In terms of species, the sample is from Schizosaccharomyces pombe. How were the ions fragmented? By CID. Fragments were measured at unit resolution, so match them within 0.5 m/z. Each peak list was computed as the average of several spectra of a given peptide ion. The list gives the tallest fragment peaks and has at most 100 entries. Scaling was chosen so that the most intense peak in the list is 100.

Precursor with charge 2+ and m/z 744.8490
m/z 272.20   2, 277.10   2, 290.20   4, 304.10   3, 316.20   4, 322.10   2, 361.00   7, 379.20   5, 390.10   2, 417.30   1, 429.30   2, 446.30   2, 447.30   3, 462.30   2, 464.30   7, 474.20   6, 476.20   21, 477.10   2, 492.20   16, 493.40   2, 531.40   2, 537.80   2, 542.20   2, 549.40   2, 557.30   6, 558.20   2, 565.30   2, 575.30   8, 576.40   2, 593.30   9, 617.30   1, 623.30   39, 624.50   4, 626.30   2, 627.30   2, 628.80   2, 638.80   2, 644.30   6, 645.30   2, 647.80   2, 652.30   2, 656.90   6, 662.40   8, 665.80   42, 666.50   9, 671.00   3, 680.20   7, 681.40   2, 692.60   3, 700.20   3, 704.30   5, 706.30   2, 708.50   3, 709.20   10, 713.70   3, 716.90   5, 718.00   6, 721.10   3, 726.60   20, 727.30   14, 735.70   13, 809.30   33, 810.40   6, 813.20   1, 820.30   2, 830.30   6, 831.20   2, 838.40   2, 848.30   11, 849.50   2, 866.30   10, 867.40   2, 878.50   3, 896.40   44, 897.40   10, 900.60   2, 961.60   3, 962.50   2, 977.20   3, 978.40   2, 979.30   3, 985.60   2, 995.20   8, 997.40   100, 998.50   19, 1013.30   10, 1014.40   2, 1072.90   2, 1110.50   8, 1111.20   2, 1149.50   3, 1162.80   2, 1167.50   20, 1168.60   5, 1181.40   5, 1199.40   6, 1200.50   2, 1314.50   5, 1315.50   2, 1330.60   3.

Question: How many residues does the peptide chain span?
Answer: The peptide has 12 residues.

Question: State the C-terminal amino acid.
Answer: Residue: arginine (R).

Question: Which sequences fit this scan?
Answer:
- SAYGITSWFWDR (almost certain, 99%)

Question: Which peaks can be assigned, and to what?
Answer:
* 290.20 = y2
* 304.10 = b3-H2O
* 322.10 = b3
* 379.20 = b4
* 464.30 = a5
* 474.20 = b5-H2O
* 476.20 = y3
* 477.10 = y3 13C
* 492.20 = b5
* 493.40 = b5 13C
* 593.30 = b6
* 623.30 = y4
* 652.30 = a7
* 665.80 = y10 2+
* 680.20 = b7
* 735.70 = precursor-H2O 2+
* 809.30 = y5
* 810.40 = y5 13C
* 848.30 = b8-H2O
* 866.30 = b8
* 867.40 = b8 13C
* 896.40 = y6
* 897.40 = y6 13C
* 997.40 = y7
* 998.50 = y7 13C
* 1013.30 = b9
* 1014.40 = b9 13C
* 1110.50 = y8
* 1149.50 = y9-H2O
* 1167.50 = y9
* 1168.60 = y9 13C
* 1181.40 = b10-H2O
* 1314.50 = b11
* 1315.50 = b11 13C
* 1330.60 = y10

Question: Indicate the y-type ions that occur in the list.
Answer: y2, y3, y4, y5, y6, y7, y8, y9 and y10.

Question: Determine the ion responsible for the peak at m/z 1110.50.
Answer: For m/z 1110.50, the assignment is y8: the last 8 residues (ITSWFWDR), charge 1+.

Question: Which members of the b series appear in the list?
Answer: b3, b4, b5, b6, b7, b8, b9 and b11.